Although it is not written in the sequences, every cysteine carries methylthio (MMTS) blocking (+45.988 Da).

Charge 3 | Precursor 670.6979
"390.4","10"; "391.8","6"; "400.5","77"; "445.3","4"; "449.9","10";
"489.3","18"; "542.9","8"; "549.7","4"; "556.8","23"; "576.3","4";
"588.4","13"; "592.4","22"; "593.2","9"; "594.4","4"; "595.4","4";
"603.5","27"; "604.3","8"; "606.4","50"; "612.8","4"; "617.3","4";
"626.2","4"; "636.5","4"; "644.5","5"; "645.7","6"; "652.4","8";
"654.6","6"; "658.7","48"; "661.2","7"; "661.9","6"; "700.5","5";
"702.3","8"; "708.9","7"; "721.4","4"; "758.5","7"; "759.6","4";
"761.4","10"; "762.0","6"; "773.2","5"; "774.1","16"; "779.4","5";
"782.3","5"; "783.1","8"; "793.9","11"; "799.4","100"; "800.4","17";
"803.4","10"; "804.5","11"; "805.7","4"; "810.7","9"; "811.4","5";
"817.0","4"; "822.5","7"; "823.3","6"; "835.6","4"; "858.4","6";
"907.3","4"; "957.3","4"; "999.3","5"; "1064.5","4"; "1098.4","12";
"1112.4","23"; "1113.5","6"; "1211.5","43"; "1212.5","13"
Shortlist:
1. LFLLHMEDIVPNVVSQR, probability 99%
PTMs: none
Elemental formula: C91H148N24O25S
Theoretical neutral mass: 2009.0768 Da
Mass error: -2.5 ppm
Explained intensity: 54%
Bond coverage: 6 of 16
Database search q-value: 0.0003
Taxon: Bemisia tabaci
Neutral mass: 2009.072 Da
Order not shown by the fragments: L1-D8, V14-R17
Interpreted peaks: 489.3 = y4, 588.4 = y5, 702.3 = y6, 799.4 = y7, 400.5 = y7++, 449.9 = y8++, 999.3 = b8, 1112.4 = b9, 556.8 = b9++, 1211.5 = b10, 606.4 = b10++, 761.4 = b13++, 782.3 = y7-NH3, 810.7 = b14++ or y14-NH3++, 800.4 = y7 isotope, 1113.5 = b9 isotope, 1212.5 = b10 isotope

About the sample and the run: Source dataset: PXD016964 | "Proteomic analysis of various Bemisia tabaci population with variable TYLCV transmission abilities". Derived from Bemisia tabaci. Sample details: material: whole adult insects; medium: cotton seedlings. The digestion used trypsin. The instrument was LTQ Orbitrap Velos. Expect fragment mass errors of up to 0.5 m/z.